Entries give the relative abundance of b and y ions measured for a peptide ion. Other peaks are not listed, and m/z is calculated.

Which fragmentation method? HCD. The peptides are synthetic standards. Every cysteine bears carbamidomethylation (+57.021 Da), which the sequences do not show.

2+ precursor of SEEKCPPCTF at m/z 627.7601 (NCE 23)
166.086 ... 270 y1
217.082 ... 610 b2
267.134 ... 800 y2
346.124 ... 200 b3
414.681 ... 80 b7(2+)
427.165 ... 150 y3
474.219 ... 180 b4
494.697 ... 180 b8(2+)
519.723 ... 130 y8(2+)
524.217 ... 340 y4
545.221 ... 420 b9(2+)
584.244 ... 100 y9(2+)
621.270 ... 1000 y5
634.250 ... 820 b5
731.303 ... 240 b6
781.301 ... 360 y6
828.356 ... 70 b7
909.396 ... 370 y7
988.386 ... 710 b8
1038.438 ... 660 y8
1089.434 ... 130 b9

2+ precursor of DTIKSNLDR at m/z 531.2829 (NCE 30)
175.119 ... 290 y1
217.082 ... 260 b2
290.146 ... 30 y2
330.166 ... 20 b3
366.704 ... 400 y6(2+)
403.230 ... 40 y3
423.246 ... 300 y7(2+)
473.769 ... 300 y8(2+)
517.273 ... 120 y4
545.293 ... 40 b5
604.305 ... 1000 y5
659.336 ... 10 b6
732.400 ... 760 y6
772.420 ... 30 b7
845.484 ... 160 y7
887.447 ... 60 b8

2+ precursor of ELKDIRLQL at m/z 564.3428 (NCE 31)
132.102 ... 60 y1
243.134 ... 100 b2
260.160 ... 30 y2
371.229 ... 10 b3
378.224 ... 30 b6(2+)
434.766 ... 180 b7(2+)
443.279 ... 440 y7(2+)
486.256 ... 50 b4
498.795 ... 200 b8(2+)
499.821 ... 120 y8(2+)
529.346 ... 270 y4
642.430 ... 620 y5
755.441 ... 40 b6
757.457 ... 1000 y6
868.525 ... 50 b7
885.552 ... 430 y7
996.584 ... 30 b8
998.636 ... 10 y8

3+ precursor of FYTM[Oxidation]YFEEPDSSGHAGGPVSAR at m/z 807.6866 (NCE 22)
311.139 ... 267 b2
412.187 ... 133 b3
541.771 ... 133 y12(2+)
559.222 ... 200 b4
643.352 ... 133 y7
647.810 ... 733 y14(2+)
712.332 ... 400 y15(2+)
714.389 ... 67 y8
722.285 ... 200 b5
776.853 ... 733 y16(2+)
850.387 ... 1000 y17(2+)
869.354 ... 133 b6
931.919 ... 866 y18(2+)
1005.437 ... 400 y19(2+)
1055.960 ... 533 y20(2+)
1127.439 ... 67 b8

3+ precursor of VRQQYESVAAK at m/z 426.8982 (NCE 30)
147.113 ... 300 y1
192.621 ... 60 b3(2+)
218.150 ... 380 y2
256.177 ... 170 b2
256.651 ... 150 b4(2+)
289.187 ... 570 y3
384.235 ... 220 b3
388.255 ... 230 y4
475.287 ... 820 y5
512.294 ... 1000 b4
590.309 ... 60 y10(2+)
604.330 ... 460 y6
675.357 ... 280 b5
767.393 ... 130 y7
891.432 ... 60 b7

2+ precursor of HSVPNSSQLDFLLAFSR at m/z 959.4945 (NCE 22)
175.119 ... 30 y1
225.098 ... 350 b2
262.151 ... 20 y2
324.167 ... 670 b3
480.257 ... 30 y4
535.262 ... 20 b5
593.341 ... 30 y5
622.294 ... 30 b6
797.915 ... 320 y14(2+)
837.385 ... 20 b8
847.449 ... 280 y15(2+)
853.493 ... 150 y7
890.965 ... 70 y16(2+)
968.520 ... 20 y8
1065.496 ... 120 b10
1081.604 ... 30 y9
1296.695 ... 70 y11
1325.648 ... 30 b12
1383.727 ... 30 y12
1438.733 ... 30 b13
1594.822 ... 1000 y14
1693.891 ... 100 y15
1780.923 ... 40 y16